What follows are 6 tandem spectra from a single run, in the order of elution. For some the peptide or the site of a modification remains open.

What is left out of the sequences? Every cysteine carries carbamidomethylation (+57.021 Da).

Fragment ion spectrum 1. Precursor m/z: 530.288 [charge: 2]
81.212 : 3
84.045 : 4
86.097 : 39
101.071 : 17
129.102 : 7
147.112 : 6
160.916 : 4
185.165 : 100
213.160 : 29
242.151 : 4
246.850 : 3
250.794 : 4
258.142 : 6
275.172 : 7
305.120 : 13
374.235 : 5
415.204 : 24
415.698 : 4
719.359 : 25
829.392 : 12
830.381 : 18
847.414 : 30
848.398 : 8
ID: VIQSEEVQK
Confidence: good
Fragment assignments:
Imm-E-H2O: 84.045
Imm-L/I: 86.097
Imm-Q: 101.071
y1-H2O: 129.102
y1: 147.112
a2: 185.165
b2: 213.160
internal IQ: 242.151
y2-NH3: 258.142
y2: 275.172
y3: 374.235
y7-H2O++: 415.204
y7-NH3++: 415.698
y6: 719.359
y7-H2O: 829.392
y7-NH3: 830.381
y7: 847.414

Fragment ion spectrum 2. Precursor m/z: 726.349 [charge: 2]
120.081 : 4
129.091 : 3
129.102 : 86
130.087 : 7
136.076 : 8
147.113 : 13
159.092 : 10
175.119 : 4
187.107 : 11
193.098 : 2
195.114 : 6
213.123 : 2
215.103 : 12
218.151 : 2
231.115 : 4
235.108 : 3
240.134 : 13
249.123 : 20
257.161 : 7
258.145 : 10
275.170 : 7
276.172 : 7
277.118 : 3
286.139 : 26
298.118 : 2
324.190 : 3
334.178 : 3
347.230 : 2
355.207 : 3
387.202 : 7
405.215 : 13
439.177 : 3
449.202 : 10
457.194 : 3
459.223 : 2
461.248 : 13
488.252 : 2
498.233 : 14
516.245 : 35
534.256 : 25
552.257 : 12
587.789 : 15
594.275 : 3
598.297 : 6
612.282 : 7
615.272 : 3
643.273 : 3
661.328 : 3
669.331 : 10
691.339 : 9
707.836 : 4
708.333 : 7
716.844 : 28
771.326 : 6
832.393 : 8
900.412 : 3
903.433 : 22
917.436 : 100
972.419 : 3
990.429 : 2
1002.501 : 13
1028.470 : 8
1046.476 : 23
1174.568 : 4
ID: unassigned

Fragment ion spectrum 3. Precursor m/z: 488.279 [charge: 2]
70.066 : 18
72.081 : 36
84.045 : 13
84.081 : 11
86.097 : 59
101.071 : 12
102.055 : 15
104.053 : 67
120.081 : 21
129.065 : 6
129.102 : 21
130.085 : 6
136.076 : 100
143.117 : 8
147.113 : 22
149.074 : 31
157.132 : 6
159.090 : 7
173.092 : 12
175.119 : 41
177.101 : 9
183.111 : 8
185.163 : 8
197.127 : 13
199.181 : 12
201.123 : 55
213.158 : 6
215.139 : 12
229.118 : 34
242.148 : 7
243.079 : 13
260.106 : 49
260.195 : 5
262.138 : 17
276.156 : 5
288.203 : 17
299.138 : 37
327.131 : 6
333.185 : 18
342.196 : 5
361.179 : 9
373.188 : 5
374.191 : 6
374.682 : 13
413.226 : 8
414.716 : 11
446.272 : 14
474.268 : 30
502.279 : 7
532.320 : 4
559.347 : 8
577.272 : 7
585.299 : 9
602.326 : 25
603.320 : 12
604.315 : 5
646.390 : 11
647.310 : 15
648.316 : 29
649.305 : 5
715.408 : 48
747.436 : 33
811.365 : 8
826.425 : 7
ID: VETSLISAR
Confidence: good
Fragment assignments:
Imm-V: 72.081
Imm-E-H2O: 84.045
Imm-L/I: 86.097
Imm-E: 102.055
y1: 175.119
a2: 201.123
b2: 229.118
y3: 333.185
y4: 446.272
y6: 646.390
y7: 747.436

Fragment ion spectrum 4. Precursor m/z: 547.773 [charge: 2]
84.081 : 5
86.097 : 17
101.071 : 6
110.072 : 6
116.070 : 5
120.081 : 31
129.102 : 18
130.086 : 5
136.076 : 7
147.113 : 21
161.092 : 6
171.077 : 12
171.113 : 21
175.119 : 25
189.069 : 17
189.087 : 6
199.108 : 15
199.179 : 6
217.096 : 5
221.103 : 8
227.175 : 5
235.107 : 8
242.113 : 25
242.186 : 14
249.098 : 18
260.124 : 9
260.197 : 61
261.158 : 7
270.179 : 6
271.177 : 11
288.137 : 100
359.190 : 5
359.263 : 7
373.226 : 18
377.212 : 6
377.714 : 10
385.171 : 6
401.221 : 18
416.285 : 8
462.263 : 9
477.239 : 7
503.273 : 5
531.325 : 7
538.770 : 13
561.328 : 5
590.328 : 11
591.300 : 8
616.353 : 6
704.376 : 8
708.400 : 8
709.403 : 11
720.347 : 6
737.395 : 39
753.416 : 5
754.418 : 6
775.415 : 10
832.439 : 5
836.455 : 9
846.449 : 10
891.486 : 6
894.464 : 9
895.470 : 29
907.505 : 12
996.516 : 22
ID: (-17.03)-QHAGAELMVR
Confidence: speculative
Fragment assignments:
Imm-L/I: 86.097
Imm-Q: 101.071
Imm-H: 110.072
y1: 175.119
a2: 221.103
b2: 249.098
p-H2O++: 538.770
y7: 775.415
y8: 846.449

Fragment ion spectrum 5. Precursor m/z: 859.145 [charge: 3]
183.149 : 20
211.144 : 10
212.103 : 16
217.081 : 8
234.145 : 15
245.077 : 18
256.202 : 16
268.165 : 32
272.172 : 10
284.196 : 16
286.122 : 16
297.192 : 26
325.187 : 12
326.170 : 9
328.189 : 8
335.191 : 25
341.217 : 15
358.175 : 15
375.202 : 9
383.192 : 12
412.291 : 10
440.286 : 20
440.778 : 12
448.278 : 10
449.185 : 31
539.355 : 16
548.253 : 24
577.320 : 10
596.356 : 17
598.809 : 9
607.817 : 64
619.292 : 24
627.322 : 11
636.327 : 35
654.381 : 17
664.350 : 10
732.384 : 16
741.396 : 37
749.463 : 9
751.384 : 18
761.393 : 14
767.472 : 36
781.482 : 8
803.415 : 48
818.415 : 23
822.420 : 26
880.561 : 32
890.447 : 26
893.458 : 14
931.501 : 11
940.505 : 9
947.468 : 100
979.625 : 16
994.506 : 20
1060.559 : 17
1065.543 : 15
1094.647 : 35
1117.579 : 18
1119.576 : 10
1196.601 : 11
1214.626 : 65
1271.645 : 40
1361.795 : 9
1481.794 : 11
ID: no confident match

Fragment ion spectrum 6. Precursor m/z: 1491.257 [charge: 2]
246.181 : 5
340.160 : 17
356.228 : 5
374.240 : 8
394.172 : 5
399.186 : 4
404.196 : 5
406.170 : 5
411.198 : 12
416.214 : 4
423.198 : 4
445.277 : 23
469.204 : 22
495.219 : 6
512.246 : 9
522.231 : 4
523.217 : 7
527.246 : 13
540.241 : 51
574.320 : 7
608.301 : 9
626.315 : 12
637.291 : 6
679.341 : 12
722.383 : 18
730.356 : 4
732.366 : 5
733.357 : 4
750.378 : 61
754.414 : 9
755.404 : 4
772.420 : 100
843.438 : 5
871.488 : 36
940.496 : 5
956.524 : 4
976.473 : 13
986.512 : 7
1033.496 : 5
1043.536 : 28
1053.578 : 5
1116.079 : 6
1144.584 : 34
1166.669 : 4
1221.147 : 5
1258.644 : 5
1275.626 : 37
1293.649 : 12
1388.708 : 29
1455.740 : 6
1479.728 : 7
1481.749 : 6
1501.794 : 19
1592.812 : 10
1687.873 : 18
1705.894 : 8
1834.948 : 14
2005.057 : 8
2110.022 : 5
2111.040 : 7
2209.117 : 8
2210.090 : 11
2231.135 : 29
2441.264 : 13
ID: no confident match

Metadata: The sample analysed here came from Psylliodes chrysocephalus. The sample: material: whole body, adult females (pool of 4). The enzyme used for digestion was trypsin. Note that the data were acquired on Q Exactive with HCD fragmentation.